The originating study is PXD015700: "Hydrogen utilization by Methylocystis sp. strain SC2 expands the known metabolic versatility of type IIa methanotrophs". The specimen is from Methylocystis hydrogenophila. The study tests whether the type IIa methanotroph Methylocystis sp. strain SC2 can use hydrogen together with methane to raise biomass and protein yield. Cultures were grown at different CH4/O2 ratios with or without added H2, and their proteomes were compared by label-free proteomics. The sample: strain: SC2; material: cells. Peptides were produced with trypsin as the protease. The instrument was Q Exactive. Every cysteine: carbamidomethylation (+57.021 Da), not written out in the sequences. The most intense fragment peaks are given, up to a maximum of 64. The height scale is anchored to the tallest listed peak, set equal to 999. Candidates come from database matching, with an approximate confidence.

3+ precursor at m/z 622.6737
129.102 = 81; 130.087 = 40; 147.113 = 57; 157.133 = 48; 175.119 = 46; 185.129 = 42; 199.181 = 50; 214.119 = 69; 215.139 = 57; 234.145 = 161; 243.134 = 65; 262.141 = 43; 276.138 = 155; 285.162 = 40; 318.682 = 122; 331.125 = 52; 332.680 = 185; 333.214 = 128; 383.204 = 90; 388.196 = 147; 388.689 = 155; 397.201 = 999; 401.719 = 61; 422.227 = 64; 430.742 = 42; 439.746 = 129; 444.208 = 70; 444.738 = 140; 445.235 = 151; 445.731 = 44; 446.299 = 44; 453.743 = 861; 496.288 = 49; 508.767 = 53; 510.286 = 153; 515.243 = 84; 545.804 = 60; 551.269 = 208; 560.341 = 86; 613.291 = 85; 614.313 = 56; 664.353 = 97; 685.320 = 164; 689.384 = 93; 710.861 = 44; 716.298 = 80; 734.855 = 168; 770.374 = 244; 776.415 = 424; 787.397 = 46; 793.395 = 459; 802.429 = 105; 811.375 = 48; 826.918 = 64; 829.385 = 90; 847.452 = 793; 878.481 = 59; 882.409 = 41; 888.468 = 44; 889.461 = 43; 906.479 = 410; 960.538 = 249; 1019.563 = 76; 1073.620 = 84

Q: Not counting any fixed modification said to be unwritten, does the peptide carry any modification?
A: No, nothing to report.

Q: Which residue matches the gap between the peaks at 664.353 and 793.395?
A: Delta = 129.042; match: glutamate (E) (residue mass 129.043).

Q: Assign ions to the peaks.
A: 147.113 y1, 234.145 y2, 333.214 y3, 446.299 y4, 560.341 y5, 689.384 y6, 776.415 y7, 847.452 y8, 960.538 y9, 1073.620 y10, 422.227 b3, 551.269 b4, 276.138 b4^2+, 664.353 b5, 332.680 b5^2+, 793.395 b6, 397.201 b6^2+, 906.479 b7, 453.743 b7^2+, 1019.563 b8, 510.286 b8^2+, 545.804 b9^2+, 710.861 b12^2+, 129.102 y1-H2O, 130.087 y1-NH3, 215.139 y4-NH3^2+, 388.196 b6-H2O^2+, 388.689 b6-NH3^2+, 888.468 b7-H2O, 889.461 b7-NH3, 444.738 b7-H2O^2+, 445.235 b7-NH3^2+, 878.481 a7, 157.133 IA-CO internal, 185.129 IA internal, 243.134 EI internal, 331.125 SEN internal, 444.208 SENI internal

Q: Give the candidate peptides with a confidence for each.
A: QRHEIELIASENIVSK - firm